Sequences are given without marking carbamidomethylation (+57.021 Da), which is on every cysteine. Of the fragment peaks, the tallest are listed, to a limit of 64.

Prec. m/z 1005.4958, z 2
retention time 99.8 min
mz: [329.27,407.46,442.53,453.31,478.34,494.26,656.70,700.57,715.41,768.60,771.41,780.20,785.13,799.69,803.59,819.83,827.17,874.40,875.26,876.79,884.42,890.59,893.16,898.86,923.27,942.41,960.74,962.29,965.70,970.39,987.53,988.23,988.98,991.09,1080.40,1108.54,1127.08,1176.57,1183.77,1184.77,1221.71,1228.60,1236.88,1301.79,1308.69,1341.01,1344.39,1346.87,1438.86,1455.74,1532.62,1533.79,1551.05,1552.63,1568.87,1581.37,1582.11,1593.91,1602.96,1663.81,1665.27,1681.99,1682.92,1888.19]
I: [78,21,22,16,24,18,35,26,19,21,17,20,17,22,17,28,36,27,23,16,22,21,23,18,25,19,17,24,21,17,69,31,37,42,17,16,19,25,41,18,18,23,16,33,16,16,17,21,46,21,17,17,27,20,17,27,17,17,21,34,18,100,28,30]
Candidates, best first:
1. EGN(deam)GASFYDALLDTLIPGR 85%
2. none of these 15%
PTMs: deamidation on N3 | Monoisotopic mass: 2008.9742 Da | Precursor mass error: +1.4 ppm | Backbone bonds with an ion: 9 of 18 | Species: Myxococcus xanthus | Observed mass: 2008.977 Da | Order not shown by the fragments: E1-F7, A10-L11, P17-R19
Fragment annotation: y3 at 329.27, y4 at 442.53, y6 at 656.70, y7 at 771.41, y8 at 884.42, b9 at 942.41, b11-H2O at 1108.54, y11 at 1183.77, y11 13C at 1184.77, b12-H2O at 1221.71, y12 at 1346.87, b14 at 1455.74, b15 at 1568.87, b16-H2O at 1663.81, b16 at 1681.99, b16 13C at 1682.92

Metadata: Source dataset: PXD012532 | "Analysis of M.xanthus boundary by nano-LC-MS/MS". Taxonomy: Myxococcus xanthus DK 1622. Proteomics of Myxococcus xanthus colony boundaries formed between wild-type DK1622 and the incompatible immunity mutant ΔMXAN_0049 on agar plates. Cells from the boundary zone are compared with cells from non-boundary interaction zones (DK1622 against DK1622 and ΔMXAN_0049 against ΔMXAN_0049), with three biological replicates each. Sample details: strain: DK1622; material: colony cells from interaction zone; medium: CTT agar (1.5%); pairing: wild type with wild type (non-boundary); genotype: wild type. Protease: trypsin. Precursors were fragmented using CID; instrument: LTQ Orbitrap Velos. Low-resolution MS/MS; allow 0.5 m/z on fragment masses.